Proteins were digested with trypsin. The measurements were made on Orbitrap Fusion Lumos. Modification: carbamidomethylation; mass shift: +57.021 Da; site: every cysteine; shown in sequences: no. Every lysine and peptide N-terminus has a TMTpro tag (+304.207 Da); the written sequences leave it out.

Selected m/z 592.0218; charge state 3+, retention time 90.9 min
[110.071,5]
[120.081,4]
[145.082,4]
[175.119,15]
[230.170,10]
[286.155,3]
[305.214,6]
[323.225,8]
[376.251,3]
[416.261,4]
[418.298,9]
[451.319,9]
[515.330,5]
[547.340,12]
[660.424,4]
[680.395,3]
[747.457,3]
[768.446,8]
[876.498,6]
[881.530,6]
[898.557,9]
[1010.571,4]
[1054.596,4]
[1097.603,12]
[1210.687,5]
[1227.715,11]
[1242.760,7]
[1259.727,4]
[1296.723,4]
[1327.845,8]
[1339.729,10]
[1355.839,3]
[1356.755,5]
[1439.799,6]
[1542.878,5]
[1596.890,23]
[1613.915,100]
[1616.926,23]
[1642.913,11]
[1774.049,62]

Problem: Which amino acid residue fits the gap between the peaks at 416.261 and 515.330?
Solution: Difference 99.069, in line with valine (V) (residue mass 99.068).

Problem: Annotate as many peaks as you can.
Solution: {"y1": 175.12, "tag ion": 305.21, "y3": 416.26, "b1": 418.30, "y4": 515.33, "b2": 547.34, "b3": 660.42, "b4": 747.46, "y6-NH3": 768.45, "b5": 876.50, "y7-NH3": 881.53, "y7": 898.56, "y8-NH3": 1010.57, "y9-NH3": 1097.60, "y10-NH3": 1210.69, "y10": 1227.72, "b8": 1259.73, "y11-NH3": 1339.73, "y11": 1356.76, "precursor": 1774.05}

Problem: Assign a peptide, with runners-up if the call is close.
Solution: {"IEISELNRVIQR": "99%"}

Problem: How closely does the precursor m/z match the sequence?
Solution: The calculated m/z equals 592.0217; accordingly, the error equals +0.1 ppm.

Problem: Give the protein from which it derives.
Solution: Keratin, type II cytoskeletal 2 epidermal (KRT2, P35908, Homo sapiens), residues 394 to 405 (other genes whose proteins hold it: 1).

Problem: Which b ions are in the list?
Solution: b1, b2, b3, b4, b5 and b8.